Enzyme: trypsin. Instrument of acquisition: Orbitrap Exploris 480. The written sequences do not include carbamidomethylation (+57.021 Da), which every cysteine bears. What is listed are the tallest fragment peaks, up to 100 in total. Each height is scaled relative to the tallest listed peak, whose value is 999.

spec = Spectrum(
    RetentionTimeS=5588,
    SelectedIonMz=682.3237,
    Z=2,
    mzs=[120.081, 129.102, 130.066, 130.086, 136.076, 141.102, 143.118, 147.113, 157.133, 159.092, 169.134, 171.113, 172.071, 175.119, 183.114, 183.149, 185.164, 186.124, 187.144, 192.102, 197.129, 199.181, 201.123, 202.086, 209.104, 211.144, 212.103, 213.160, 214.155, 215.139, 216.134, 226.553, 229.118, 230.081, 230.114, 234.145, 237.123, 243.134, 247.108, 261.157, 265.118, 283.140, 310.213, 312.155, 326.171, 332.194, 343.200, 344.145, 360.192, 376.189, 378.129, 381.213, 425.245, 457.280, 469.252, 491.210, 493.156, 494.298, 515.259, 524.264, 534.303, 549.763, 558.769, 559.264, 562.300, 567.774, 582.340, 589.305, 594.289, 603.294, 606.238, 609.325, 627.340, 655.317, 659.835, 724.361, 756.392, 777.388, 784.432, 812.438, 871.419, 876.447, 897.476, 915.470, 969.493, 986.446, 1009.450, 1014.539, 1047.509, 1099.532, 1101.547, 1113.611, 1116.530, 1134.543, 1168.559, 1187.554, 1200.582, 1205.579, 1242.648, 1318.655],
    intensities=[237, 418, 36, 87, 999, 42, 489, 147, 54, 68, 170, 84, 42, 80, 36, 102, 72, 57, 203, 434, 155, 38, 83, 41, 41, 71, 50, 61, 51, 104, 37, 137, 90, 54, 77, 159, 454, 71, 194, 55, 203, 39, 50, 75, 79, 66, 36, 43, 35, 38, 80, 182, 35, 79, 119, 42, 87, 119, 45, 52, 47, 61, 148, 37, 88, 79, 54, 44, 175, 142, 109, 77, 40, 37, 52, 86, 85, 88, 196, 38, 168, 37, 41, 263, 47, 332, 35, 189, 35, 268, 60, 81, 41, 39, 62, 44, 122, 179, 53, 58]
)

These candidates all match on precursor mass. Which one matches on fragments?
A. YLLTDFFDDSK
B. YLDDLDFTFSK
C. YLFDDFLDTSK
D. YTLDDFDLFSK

D, YTLDDFDLFSK.

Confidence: confident
Interpreted peaks:
136.08: Imm-Y
237.12: a2
129.10: y1-H2O
986.45: y8
1099.53: y9
120.08: Imm-F
265.12: b2
247.11: b2-H2O
381.21: y3
871.42: y7
234.15: y2
147.11: y1
1200.58: y10
494.30: y4
493.16: int(DDFD)
130.09: y1-NH3
756.39: y6
378.13: int(DDF)
609.33: y5
344.15: int(LDD)
491.21: int(LDDF)
376.19: int(FDL)
216.13: y2-H2O
360.19: b3-H2O